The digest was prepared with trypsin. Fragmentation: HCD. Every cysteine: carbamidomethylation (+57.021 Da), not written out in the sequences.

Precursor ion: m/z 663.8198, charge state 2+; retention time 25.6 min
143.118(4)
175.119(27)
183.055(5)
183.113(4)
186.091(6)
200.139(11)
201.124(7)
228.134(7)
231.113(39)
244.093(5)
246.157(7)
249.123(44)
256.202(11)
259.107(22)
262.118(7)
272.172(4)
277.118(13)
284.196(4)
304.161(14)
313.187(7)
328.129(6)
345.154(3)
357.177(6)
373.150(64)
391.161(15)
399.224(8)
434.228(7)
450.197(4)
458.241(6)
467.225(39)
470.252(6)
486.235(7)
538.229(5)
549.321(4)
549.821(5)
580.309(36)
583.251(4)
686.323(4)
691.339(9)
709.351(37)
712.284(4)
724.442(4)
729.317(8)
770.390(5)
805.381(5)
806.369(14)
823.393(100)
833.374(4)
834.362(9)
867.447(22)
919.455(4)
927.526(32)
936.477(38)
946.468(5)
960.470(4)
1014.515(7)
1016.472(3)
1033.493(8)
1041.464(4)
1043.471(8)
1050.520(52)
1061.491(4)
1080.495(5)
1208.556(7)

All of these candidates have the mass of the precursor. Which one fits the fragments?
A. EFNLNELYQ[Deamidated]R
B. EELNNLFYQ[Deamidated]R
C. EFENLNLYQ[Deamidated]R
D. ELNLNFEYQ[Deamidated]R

Option A, EFNLNELYQ[Deamidated]R. The counts of b and y ions that match are 10 for A, 3 for B, 6 for C and 5 for D.

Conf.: 99%
Fragment matches: 823.393 (y6), 373.150 (b3-H2O), 1050.520 (y8), 249.123 (a2), 467.225 (y3), 936.477 (y7), 709.351 (y5), 580.309 (y4), 175.119 (y1), 259.107 (b2-H2O), 391.161 (b3), 304.161 (y2), 806.369 (y6-NH3), 277.118 (b2), 200.139 (int. NL-CO), 691.339 (y5-H2O), 1033.493 (y8-NH3), 729.317 (b6-H2O), 486.235 (b4-H2O), 262.118 (int. FN), 228.134 (int. NL), 357.177 (int. LNE), 805.381 (y6-H2O), 244.093 (int. NE), 919.455 (y7-NH3), 450.197 (y3-NH3)